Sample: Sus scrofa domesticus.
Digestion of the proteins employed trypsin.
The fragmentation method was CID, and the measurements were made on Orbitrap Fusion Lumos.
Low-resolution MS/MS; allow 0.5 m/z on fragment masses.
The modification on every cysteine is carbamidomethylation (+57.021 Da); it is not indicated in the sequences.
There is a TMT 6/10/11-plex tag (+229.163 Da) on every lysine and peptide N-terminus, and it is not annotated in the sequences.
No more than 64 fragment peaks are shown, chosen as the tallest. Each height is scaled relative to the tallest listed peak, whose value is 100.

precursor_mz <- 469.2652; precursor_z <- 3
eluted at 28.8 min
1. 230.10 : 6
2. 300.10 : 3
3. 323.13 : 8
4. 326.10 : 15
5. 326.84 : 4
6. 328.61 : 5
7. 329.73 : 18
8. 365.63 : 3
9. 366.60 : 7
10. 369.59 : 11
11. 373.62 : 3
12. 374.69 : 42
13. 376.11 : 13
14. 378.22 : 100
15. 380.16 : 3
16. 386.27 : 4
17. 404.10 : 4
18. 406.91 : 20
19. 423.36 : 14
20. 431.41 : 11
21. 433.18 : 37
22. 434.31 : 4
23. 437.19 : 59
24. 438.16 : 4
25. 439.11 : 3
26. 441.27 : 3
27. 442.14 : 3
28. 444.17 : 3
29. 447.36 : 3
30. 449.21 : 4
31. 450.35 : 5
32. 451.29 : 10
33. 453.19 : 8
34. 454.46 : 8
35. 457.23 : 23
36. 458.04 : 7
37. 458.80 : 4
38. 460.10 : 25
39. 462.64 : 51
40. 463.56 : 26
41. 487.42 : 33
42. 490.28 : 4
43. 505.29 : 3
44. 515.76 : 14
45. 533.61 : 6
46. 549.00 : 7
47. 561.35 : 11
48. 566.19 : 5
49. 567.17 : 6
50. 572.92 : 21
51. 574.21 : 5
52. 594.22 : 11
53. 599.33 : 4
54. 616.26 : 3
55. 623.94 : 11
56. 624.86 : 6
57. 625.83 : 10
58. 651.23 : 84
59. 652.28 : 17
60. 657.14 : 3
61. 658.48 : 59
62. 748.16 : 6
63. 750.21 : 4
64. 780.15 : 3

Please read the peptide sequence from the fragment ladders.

The neutral mass is 1404.774 Da for the 3+ precursor at m/z 469.2652.

y ladder as read from the C-terminus, with water plus a proton (19.018) as the base:
y1 376.11: +357.09 = K(+229.16)
y2 433.18: +57.07 = G
y3 561.35: +128.17 = Q
y4 658.48: +97.13 = P
The whole peptide (MH+) lies 747.30 above the last y ion, matching a gap, not read here

b series, read from the N-terminus, beginning at a proton (1.007):
b? 594.22: +593.21 = a gap, not read here
b? 651.23: +57.01 = G
b? 748.16: +96.93 = P

Together the steps give {593.21}GPPQGK, with each open stretch written as its mass.

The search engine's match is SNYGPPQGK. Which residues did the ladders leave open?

The gap of 593.21 is [+229.1629]-SNY, calculated 593.301.
Total: 1404.777 Da calculated, 1404.774 Da from the precursor.

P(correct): 99%
Peak annotations:
- y1, 376.11
- y2, 433.18
- y3, 561.35
- y4, 658.48
- y4++, 329.73
- y5++, 378.22
- y6++, 406.91
- b3, 594.22
- b4, 651.23
- b4++, 326.10
- b5, 748.16
- b5++, 374.69
- b6++, 423.36
- b7++, 487.42
- b8++, 515.76
- y2 isotope, 434.31
- b4 isotope, 652.28